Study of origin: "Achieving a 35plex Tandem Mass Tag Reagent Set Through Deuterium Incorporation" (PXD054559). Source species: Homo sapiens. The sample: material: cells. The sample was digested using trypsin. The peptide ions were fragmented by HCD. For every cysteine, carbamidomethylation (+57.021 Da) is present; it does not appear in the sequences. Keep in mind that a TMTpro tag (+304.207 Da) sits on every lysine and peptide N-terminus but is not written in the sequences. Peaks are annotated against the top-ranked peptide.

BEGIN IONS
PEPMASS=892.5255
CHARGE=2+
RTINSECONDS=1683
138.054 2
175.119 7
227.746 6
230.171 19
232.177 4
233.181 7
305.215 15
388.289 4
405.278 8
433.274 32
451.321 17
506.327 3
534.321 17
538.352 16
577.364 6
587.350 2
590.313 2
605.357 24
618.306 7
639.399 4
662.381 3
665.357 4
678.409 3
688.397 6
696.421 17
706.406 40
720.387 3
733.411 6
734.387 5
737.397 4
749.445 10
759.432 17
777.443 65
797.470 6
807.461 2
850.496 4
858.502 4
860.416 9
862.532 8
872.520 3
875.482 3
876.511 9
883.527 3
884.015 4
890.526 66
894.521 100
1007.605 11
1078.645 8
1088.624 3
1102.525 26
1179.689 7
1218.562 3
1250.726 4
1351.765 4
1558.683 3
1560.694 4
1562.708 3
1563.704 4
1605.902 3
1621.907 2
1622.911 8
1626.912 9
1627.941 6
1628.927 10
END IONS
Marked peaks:
| m/z | ion |
|---|---|
| 451.32 | y(1) |
| 538.35 | y(2) |
| 639.40 | y(3) |
| 696.42 | y(4) |
| 797.47 | y(5) |
| 894.52 | y(6) |
| 1007.61 | y(7) |
| 1078.65 | y(8) |
| 1179.69 | y(9) |
| 1250.73 | y(10) |
| 1351.77 | y(11) |
| 433.27 | b(1) |
| 534.32 | b(2) |
| 605.36 | b(3) |
| 706.41 | b(4) |
| 777.44 | b(5) |
| 890.53 | b(6) |
| 1088.62 | b(8) |
| 678.41 | y(4)-H2O |
| 876.51 | y(6)-H2O |
| 587.35 | b(3)-H2O |
| 688.40 | b(4)-H2O |
| 759.43 | b(5)-H2O |
| 872.52 | b(6)-H2O |
| 405.28 | a(1) |
| 506.33 | a(2) |
| 577.36 | a(3) |
| 749.45 | a(5) |
| 862.53 | a(6) |
| 883.53 | precursor-H2O++ |
| 884.02 | precursor-NH3++ |
| 305.22 | intact tag |
Sequence: QTATALPTGTSK (99%)
Elemental formula: C65[13C]14H136N16[15N]4O25; Monoisotopic mass: 1783.0337 Da; Share of listed intensity explained: 74%; Backbone bonds with an ion: 11 of 11; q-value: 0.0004; Protein match: E3 ubiquitin-protein ligase SIAH1 (SIAH1, Q8IUQ4); Species: Homo sapiens; Observed mass: 1783.036 Da; Order not fixed by the main ion series: none